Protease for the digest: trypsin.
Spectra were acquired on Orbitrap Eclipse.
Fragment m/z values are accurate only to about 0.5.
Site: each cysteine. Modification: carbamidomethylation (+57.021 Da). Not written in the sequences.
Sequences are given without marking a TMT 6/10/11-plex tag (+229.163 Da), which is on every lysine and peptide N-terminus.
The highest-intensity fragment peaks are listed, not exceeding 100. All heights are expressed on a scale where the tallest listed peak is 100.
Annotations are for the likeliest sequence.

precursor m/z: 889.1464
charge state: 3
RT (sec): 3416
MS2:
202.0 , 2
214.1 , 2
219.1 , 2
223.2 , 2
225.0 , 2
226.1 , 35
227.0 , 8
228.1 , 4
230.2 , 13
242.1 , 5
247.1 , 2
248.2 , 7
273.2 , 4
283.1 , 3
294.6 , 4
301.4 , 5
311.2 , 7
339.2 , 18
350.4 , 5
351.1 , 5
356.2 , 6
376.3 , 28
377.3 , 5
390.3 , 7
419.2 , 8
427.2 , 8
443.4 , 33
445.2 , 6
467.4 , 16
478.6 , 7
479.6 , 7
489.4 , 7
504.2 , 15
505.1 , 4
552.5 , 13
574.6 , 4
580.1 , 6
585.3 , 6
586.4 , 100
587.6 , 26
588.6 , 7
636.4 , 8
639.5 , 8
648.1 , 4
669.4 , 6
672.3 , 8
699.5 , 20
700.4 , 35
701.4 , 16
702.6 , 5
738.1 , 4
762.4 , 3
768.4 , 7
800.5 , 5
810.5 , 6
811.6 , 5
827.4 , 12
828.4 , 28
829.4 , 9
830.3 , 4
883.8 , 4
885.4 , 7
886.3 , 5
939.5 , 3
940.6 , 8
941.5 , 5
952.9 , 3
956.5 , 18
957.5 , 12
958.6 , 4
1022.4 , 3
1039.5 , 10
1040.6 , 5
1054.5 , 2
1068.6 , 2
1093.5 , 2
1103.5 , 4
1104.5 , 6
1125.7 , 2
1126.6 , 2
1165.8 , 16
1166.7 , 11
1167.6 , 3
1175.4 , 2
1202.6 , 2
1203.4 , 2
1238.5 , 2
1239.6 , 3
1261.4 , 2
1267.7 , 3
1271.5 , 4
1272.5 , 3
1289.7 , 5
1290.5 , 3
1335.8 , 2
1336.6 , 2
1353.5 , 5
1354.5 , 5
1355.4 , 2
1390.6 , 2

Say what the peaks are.
y1 376.3 | y1 M+1 377.3 | b1 390.3 | b6++ 443.4 | y2 489.4 | b2 504.2 | b2 M+1 505.1 | b8++ 552.5 | y3 586.4 | y3 M+1 587.6 | y4 699.5 | b4 or y10++ 700.4 | y5 827.4 | b5 828.4 | b5 M+1 829.4 | b6 885.4 | b6 M+1 886.3 | y6 940.6 | y6 M+1 941.5 | b7 956.5 | b7 M+1 957.5 | b8 1103.5 | y8 1165.8 | y8 M+1 1166.7

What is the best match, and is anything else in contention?
CNPVQGAM[+15.9949]YSFPQIQLPLK
Est. probability: 0.99

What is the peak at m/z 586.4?
Ion: y3. m/z: 586.4. Corresponds to the last 3 residues (PLK), charge 1+.

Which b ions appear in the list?
b1, b2, b5, b6, b7 and b8.

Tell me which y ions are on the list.
y1, y2, y3, y4, y5, y6 and y8.